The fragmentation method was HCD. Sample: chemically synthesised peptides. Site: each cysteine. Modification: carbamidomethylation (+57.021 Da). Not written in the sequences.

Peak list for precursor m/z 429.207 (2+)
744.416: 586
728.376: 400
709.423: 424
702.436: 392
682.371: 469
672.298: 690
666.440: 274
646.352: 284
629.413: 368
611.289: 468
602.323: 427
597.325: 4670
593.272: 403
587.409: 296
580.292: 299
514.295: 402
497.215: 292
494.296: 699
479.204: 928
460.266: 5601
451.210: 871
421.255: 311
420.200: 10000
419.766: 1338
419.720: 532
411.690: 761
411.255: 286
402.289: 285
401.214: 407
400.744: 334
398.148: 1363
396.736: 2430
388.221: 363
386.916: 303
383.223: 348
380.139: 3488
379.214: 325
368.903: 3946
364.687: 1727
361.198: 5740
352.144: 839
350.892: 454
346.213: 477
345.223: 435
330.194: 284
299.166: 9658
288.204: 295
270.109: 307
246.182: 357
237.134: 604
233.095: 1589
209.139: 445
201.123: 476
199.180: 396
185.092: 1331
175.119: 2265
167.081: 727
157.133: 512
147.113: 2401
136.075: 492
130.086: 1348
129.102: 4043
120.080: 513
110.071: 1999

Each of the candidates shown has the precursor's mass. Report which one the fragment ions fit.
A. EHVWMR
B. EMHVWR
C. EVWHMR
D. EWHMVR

B: EMHVWR. Matches among the b and y ions: 3 for A, 8 for B, 3 for C and 3 for D.

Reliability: 98%
Peak assignments: y1 +R at 175.119, y2 +W at 361.198, y3 +V at 460.266, y4 +H at 597.325, y4++ at 299.166, y5++ +M at 364.687, b3 +EMH at 398.148, b4 +V at 497.215, b3-H2O at 380.139, b4-H2O at 479.204, a2 at 233.095, precursor-H2O++ at 420.200, int. HV-CO at 209.139, int. HV at 237.134, imm. H at 110.071